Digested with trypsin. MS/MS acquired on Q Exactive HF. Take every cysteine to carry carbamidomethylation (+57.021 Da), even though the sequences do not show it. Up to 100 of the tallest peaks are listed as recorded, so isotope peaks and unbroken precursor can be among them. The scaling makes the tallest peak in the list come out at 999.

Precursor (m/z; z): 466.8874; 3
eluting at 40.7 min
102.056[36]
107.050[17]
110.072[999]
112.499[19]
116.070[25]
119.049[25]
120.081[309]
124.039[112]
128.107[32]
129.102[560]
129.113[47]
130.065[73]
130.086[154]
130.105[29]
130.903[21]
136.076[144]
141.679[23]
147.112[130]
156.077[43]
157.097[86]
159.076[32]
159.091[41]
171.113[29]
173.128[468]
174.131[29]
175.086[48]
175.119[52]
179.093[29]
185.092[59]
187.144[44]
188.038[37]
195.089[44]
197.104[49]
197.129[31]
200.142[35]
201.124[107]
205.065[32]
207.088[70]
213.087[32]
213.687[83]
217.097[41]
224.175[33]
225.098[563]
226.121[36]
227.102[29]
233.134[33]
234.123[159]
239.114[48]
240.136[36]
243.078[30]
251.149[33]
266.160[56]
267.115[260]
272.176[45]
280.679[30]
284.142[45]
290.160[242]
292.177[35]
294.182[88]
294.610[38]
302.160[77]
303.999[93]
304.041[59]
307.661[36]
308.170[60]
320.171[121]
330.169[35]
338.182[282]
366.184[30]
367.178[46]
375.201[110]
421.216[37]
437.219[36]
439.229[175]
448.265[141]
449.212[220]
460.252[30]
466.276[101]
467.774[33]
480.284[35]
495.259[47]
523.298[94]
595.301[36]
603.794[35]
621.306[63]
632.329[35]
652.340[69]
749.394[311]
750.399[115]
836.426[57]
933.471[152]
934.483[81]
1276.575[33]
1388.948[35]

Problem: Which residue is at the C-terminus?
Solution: Lysine, written K.

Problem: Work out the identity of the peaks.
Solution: [(102.056, "immonium E"), (120.081, "immonium F"), (129.102, "y1-H2O"), (129.113, "immonium R"), (130.086, "y1-NH3"), (136.076, "immonium Y"), (147.112, "y1"), (234.123, "a2"), (375.201, "y6^2"), (448.265, "y3-H2O"), (523.298, "y4"), (652.340, "y5"), (749.394, "y6"), (750.399, "y6 iso1"), (836.426, "y7"), (933.471, "y8")]

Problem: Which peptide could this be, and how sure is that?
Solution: NFGM(ox)PSPEGYRK
Estimated confidence: 99%
Alternatives: n/a

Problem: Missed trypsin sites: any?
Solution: 1, namely after R11.

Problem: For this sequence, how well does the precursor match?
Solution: We calculate m/z 466.8872, so the error is +0.4 ppm.

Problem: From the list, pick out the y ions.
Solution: y1, y4, y5, y6, y7 and y8.